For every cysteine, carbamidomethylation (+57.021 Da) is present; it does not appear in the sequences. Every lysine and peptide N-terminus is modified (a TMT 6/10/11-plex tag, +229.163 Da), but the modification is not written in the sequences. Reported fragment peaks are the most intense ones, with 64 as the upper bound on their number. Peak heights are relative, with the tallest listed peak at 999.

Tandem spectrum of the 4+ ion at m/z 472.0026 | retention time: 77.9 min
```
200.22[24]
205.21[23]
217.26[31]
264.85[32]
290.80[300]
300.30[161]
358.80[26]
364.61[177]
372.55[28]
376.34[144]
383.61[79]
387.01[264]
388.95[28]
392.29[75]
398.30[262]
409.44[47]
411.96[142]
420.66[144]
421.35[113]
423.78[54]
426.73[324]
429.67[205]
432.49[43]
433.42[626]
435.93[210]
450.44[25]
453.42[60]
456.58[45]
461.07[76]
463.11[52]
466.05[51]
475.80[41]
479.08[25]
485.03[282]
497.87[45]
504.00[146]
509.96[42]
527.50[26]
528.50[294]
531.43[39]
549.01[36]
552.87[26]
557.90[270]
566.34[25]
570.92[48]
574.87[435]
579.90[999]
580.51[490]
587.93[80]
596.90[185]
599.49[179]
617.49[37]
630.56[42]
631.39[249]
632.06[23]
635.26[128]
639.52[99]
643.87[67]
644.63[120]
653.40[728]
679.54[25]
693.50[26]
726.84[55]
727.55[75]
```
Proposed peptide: AQVAQPGGDTIFGK and a calcium ion in place of two protons (+37.947 Da), position not fixed by the fragments (0.90)
Source protein: Adenosine 5'-monophosphoramidase HINT1 (Hint1, P70349) | Residues: 8-21 | Species: Mus musculus
Peak annotations:
```
200.22[24] <?>
205.21[23] <?>
217.26[31] <?>
264.85[32] <?>
290.80[300] <y3++>
300.30[161] <?>
358.80[26] <?>
364.61[177] <?>
372.55[28] <?>
376.34[144] <y1>
383.61[79] <?>
387.01[264] <?>
388.95[28] <?>
392.29[75] <?>
398.30[262] <?>
409.44[47] <?>
411.96[142] <?>
420.66[144] <?>
421.35[113] <?>
423.78[54] <?>
426.73[324] <?>
429.67[205] <?>
432.49[43] <?>
433.42[626] <y2>
435.93[210] <?>
450.44[25] <?>
453.42[60] <?>
456.58[45] <?>
461.07[76] <?>
463.11[52] <?>
466.05[51] <?>
475.80[41] <?>
479.08[25] <?>
485.03[282] <?>
497.87[45] <?>
504.00[146] <?>
509.96[42] <?>
527.50[26] <?>
528.50[294] <b3>
531.43[39] <y8++>
549.01[36] <?>
552.87[26] <?>
557.90[270] <?>
566.34[25] <?>
570.92[48] <?>
574.87[435] <?>
579.90[999] <y9++>
580.51[490] <y3>
587.93[80] <?>
596.90[185] <b10++>
599.49[179] <b4>
617.49[37] <?>
630.56[42] <?>
631.39[249] <?>
632.06[23] <?>
635.26[128] <?>
639.52[99] <?>
643.87[67] <?>
644.63[120] <?>
653.40[728] <b11++>
679.54[25] <y11++>
693.50[26] <y4>
726.84[55] <?>
727.55[75] <b5>
```

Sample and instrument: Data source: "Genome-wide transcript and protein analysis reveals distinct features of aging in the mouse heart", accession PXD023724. The material is from Mus musculus. Cross-sectional aging study of hearts from genetically diverse Diversity Outbred mice at 6, 12 and 18 months of age, combining transcriptome and TMT proteome data to find age-related changes and genetic loci modulating them. Ten mice of mixed age and sex were labelled per TMT 10-plex batch, and each batch was fractionated. Conditions of this sample: strain: Diversity Outbred; material: heart; mixed in run: 10 mice of ages 6, 12 and 18 months, both sexes. Digestion: trypsin. Peptides were fragmented with CID and the spectra were recorded on Orbitrap Fusion. Fragment tolerance: 0.5 m/z.